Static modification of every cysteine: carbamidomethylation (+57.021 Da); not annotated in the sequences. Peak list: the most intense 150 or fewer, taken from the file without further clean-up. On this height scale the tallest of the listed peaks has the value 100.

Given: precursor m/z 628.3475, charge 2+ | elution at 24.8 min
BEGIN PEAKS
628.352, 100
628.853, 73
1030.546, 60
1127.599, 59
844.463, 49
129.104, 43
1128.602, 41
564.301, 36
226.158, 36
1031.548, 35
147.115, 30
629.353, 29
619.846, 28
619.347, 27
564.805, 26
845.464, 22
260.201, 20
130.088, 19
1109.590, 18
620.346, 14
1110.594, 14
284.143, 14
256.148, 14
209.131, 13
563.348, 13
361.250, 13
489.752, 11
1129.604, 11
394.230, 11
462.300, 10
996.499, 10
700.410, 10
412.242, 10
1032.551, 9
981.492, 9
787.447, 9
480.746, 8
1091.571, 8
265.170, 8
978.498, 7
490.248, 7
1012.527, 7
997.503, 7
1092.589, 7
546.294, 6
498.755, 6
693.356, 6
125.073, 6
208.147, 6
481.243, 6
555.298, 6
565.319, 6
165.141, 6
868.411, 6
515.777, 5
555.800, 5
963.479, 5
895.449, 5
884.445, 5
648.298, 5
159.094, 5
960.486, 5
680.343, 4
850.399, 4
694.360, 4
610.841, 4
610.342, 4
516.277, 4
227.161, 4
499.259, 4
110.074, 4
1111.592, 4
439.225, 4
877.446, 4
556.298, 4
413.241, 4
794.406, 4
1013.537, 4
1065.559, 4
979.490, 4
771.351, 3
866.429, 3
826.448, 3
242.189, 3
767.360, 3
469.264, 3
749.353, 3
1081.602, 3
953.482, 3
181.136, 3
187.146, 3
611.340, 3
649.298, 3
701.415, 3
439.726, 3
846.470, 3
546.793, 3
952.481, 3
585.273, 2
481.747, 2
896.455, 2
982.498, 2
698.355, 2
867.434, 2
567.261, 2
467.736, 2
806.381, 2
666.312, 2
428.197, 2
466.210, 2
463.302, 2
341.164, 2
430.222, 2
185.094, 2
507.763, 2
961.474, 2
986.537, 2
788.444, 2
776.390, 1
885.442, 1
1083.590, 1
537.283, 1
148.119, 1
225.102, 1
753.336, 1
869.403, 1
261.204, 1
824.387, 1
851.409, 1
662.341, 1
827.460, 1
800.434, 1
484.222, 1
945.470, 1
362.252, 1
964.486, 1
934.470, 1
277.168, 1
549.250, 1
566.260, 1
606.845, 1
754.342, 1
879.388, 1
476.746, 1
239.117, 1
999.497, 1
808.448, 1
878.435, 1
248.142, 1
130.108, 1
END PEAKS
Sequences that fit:
* KPWGSHTTTLK [high]
PTMs: none; Monoisotopic mass: 1254.6721 Da; Bond coverage: 10 of 10; Species: Homo sapiens; Measured neutral mass: 1254.680 Da; Stretches of unproven order: none
Explained peaks:
m/z 147.115: y_1 +K
m/z 260.201: y_2 +L
m/z 361.250: y_3 +T
m/z 462.300: y_4 +T
m/z 563.348: y_5 +T
m/z 700.410: y_6 +H
m/z 787.447: y_7 +S
m/z 844.463: y_8 +G
m/z 1030.546: y_9 +W
m/z 515.777: y_9 2+
m/z 1127.599: y_10 +P
m/z 564.301: y_10 2+
m/z 226.158: b_2 +KP
m/z 412.242: b_3 +W
m/z 469.264: b_4 +G
m/z 693.356: b_6 +SH
m/z 794.406: b_7 +T
m/z 895.449: b_8 +T
m/z 996.499: b_9 +T
m/z 498.755: b_9 2+
m/z 1109.590: b_10 +L
m/z 555.298: b_10 2+
m/z 129.104: y_1-H2O
m/z 130.088: y_1-NH3
m/z 242.189: y_2-H2O
m/z 826.448: y_8-H2O
m/z 1012.527: y_9-H2O
m/z 208.147: b_2-H2O
m/z 209.131: b_2-NH3
m/z 394.230: b_3-H2O
m/z 776.390: b_7-H2O
m/z 877.446: b_8-H2O
m/z 878.435: b_8-NH3
m/z 439.225: b_8-H2O 2+
m/z 978.498: b_9-H2O
m/z 489.752: b_9-H2O 2+
m/z 1091.571: b_10-H2O
m/z 546.294: b_10-H2O 2+
m/z 1081.602: a_10
m/z 619.347: prec-H2O 2+
m/z 628.352: prec 2+
m/z 225.102: internal SH
m/z 239.117: internal HT
m/z 256.148: internal PW-CO
m/z 284.143: internal PW
m/z 341.164: internal PWG
m/z 428.197: internal PWGS
m/z 666.312: internal PWGSHT
m/z 110.074: imm(H)
m/z 159.094: imm(W)
m/z 130.108: y_1-H2O iso1
m/z 148.119: y_1 iso1
m/z 227.161: b_2 iso1
m/z 261.204: y_2 iso1
m/z 362.252: y_3 iso1
m/z 413.241: b_3 iso1
m/z 439.726: b_8-H2O 2+ iso1
m/z 463.302: y_4 iso1
m/z 499.259: b_9 2+ iso1
m/z 516.277: y_9 2+ iso1
m/z 546.793: b_10-H2O 2+ iso1
m/z 555.800: b_10 2+ iso1
m/z 556.298: b_10 2+ iso2
m/z 564.805: y_10 2+ iso1
m/z 619.846: prec-H2O 2+ iso1
m/z 620.346: prec-H2O 2+ iso2
m/z 628.853: prec 2+ iso1
m/z 629.353: prec 2+ iso2
m/z 694.360: b_6 iso1
m/z 701.415: y_6 iso1
m/z 788.444: y_7 iso1
m/z 845.464: y_8 iso1
m/z 846.470: y_8 iso2
m/z 896.455: b_8 iso1
m/z 997.503: b_9 iso1
m/z 1013.537: y_9-H2O iso1
m/z 1031.548: y_9 iso1
m/z 1032.551: y_9 iso2
m/z 1110.594: b_10 iso1
m/z 1111.592: b_10 iso2
m/z 1128.602: y_10 iso1
m/z 1129.604: y_10 iso2

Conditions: Sample origin: Homo sapiens. Proteolysis: trypsin. How were the ions fragmented? By HCD.